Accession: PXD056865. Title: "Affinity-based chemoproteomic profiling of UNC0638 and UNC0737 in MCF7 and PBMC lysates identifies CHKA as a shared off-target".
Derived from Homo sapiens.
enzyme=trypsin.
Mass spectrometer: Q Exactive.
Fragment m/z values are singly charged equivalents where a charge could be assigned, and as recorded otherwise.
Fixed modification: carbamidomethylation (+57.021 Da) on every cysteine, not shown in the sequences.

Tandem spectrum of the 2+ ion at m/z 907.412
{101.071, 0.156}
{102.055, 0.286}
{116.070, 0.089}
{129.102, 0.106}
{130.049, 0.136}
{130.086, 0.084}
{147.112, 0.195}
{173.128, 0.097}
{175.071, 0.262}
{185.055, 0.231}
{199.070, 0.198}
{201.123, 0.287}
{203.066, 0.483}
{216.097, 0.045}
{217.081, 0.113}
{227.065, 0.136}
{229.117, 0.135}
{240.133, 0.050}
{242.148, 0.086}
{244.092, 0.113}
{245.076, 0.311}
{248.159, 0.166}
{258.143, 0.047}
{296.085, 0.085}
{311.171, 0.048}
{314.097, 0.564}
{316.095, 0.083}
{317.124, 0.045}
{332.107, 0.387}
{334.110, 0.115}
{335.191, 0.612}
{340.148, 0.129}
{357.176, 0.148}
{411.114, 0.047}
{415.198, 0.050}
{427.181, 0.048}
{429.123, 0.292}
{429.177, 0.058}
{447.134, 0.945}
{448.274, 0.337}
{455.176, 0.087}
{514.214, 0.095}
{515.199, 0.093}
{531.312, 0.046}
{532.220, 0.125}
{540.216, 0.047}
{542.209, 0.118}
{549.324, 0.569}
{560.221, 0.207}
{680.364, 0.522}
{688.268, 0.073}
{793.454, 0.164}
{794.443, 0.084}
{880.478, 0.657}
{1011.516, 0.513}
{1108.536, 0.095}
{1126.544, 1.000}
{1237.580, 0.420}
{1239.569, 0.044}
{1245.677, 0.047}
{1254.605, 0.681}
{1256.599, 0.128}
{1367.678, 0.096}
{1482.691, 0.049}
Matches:
* DSEDLQDMSLMTLSTK (confidence 99%)
Modifications: none
Elemental formula: C73H124N18O31S2
Taxon: Homo sapiens
Specificity: one end was not made by the enzyme
Order taken from the database: D1-S2
Explained peaks: 1126.544 y10, 447.134 b4, 1254.605 y11, 880.478 y8, 335.191 y3, 549.324 y5, 314.097 b3-H2O, 680.364 y6, 1011.516 y9, 203.066 b2, 1237.580 y11-NH3, 332.107 b3, 448.274 y4, 245.076 internal ED, 429.123 b4-H2O, 201.123 internal SL, 102.055 immonium E, 175.071 a2, 185.055 b2-H2O, 560.221 b5, 199.070 internal SE-H2O, 147.112 y1, 248.159 y2, 793.454 y7, 101.071 immonium Q, 357.176 internal DLQ, 227.065 internal ED-H2O, 229.117 internal DL, 532.220 a5, 542.209 b5-H2O, 217.081 internal SE, 244.092 internal QD, 129.102 y1-H2O, 173.128 internal SL-CO, 1367.678 y12, 1108.536 y10-H2O, 242.148 internal LQ, 130.086 y1-NH3, 688.268 b6, 531.312 y5-H2O, 216.097 internal QD-CO